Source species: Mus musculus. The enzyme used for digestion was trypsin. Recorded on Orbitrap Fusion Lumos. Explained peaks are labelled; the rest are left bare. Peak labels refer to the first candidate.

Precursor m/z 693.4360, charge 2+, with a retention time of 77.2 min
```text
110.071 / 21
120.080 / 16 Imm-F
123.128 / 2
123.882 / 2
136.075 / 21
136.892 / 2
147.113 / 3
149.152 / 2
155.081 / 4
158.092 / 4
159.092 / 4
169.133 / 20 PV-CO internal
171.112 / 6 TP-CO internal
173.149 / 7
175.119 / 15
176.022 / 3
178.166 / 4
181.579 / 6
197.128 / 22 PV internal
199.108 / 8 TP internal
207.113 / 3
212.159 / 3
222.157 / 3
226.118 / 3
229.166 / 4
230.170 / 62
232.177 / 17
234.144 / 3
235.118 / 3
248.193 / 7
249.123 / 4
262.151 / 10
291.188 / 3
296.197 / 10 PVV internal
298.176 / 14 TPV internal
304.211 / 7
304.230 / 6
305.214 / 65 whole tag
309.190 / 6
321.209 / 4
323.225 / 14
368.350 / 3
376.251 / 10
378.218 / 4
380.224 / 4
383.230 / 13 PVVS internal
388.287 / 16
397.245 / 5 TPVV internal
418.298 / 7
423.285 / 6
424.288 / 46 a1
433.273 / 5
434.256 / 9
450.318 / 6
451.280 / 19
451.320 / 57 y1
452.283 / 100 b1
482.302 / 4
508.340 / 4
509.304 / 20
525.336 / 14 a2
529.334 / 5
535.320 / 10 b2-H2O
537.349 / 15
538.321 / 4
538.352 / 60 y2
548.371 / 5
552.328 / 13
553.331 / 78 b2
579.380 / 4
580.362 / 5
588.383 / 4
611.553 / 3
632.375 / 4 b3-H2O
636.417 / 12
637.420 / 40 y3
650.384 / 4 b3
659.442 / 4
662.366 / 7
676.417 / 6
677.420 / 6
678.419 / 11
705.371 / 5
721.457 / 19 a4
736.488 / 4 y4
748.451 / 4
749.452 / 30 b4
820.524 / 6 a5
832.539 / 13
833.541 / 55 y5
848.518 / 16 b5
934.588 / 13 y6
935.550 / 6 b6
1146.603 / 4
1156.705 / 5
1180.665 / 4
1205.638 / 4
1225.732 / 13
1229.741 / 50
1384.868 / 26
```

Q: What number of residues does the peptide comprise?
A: Peptide length = 7 residues.

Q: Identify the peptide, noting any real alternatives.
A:
1) [+304.2071]-FTPVVSK[+304.2071] | 99%

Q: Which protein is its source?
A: Zyxin (Zyx, Q62523), residues 264 to 270.

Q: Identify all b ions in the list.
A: b1, b2, b3, b4, b5 and b6.

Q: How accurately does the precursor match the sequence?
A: theoretical_mz=693.4360; error=-0.1 ppm.

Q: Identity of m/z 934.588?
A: The ion observed at m/z 934.588 is y6. It represents the last 6 residues (TPVVSK), charge 1+.